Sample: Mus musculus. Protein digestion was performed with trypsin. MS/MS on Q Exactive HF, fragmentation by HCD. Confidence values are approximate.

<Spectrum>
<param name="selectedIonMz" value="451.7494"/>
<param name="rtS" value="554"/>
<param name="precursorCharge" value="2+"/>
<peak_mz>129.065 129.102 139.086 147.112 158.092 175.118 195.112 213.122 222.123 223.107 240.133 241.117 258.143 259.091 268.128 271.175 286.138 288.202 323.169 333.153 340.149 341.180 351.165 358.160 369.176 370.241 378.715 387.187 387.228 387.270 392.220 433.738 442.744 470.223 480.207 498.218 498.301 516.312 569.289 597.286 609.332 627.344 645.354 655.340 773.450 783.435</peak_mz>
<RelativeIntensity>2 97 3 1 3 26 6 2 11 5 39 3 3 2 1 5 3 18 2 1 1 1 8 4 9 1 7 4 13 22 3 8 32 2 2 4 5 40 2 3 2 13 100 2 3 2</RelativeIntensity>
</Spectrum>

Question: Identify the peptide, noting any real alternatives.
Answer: EKEEVIR [near certain]

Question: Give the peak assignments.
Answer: y(1) +R 175.118 | y(2) +I 288.202 | y(3) +V 387.270 | y(4) +E 516.312 | y(5) +E 645.354 | y(6) +K 773.450 | y(6)++ 387.228 | b(2) +EK 258.143 | b(3) +E 387.187 | y(1)-NH3 158.092 | y(2)-NH3 271.175 | y(3)-NH3 370.241 | y(4)-H2O 498.301 | y(5)-H2O 627.344 | y(6)-NH3++ 378.715 | b(2)-H2O 240.133 | b(2)-NH3 241.117 | b(3)-H2O 369.176 | b(4)-H2O 498.218 | b(5)-H2O 597.286 | precursor-H2O++ 442.744 | int. EE 259.091 | int. EEV-H2O 340.149 | int. EEV 358.160

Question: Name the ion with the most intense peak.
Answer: The peak at m/z 645.354 is the ion y(5), which here means the last 5 residues (EEVIR), charge 1+.

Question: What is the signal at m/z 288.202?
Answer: The ion y(2) gives the peak at m/z 288.202; it corresponds to the last 2 residues (IR), charge 1+.